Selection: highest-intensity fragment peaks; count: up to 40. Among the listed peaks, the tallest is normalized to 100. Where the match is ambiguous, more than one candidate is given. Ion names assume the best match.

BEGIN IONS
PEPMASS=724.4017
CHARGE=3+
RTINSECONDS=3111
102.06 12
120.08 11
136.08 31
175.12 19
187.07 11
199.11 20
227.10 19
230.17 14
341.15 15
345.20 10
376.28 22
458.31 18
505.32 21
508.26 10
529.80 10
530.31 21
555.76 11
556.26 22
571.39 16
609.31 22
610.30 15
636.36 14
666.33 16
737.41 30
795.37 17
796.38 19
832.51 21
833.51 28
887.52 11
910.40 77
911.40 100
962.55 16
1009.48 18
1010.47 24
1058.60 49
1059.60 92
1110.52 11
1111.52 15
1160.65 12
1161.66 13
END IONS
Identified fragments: 102.06 = immonium E; 120.08 = immonium F; 136.08 = immonium Y; 230.17 = tag ion; 376.28 = y1; 505.32 = y2; 636.36 = y3; 737.41 = y4; 887.52 = b6
Sequences that fit: {"(+229.16)-VPFLNSYIDGVTMEK(+229.16)": 0.90}
Modified residues: a TMT 6/10/11-plex tag on the N-terminus and a TMT 6/10/11-plex tag on K15 | Intensity explained: 18% | Bond coverage: 5 of 14 | Neutral mass: 2170.183 Da | Order not fixed by the main ion series: V1-S6, Y7-V11

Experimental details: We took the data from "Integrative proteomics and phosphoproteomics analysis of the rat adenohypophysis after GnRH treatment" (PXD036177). The sample originates from Rattus norvegicus. Sample details: material: adenohypophysis; multiplexed conditions: negative control and GnRH (gonadorelin) treated. Enzymatic digestion was performed using trypsin. Peptides were fragmented with HCD and the spectra were recorded on Q Exactive HF.